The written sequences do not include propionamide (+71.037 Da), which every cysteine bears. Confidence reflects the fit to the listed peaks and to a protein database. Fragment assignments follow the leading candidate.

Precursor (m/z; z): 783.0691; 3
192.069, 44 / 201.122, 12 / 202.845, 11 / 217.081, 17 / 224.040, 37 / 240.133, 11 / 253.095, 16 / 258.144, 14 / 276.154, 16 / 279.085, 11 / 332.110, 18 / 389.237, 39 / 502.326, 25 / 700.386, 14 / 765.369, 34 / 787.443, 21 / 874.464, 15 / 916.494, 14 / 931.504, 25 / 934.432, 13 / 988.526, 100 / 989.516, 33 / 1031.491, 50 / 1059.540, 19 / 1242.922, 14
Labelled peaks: internal SL 201.122; internal SE 217.081; y2-H2O 258.144; y2 276.154; y3 389.237; y4 502.326; b7 700.386; y7 787.443; y9 931.504; y10 988.526; b10 1031.491
Possible identities:
1) KLNSGSLSEDLGSAGGSGDIILEK, strong
Chemical formula: C98H167N27O39
Matched intensity: 54%
Precursor neutral mass: 2346.185 Da
Order not shown by the fragments: K1-L7, S8-D10, L11-A14, G16-S17, G18-I20, E23-K24

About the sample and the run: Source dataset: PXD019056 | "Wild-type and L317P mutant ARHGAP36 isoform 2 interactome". Biological source: Mus musculus. Recorded for this sample: strain: NIH-3T3; material: fibroblast cells; treatment: retroviral transduction of ARHGAP36-LAP; time: 24 hours after transduction; medium: DMEM with 10% calf serum; extract: LAP tandem affinity purification (anti-GFP and S-protein beads), on-bead digest. Enzymatic digestion was performed using trypsin.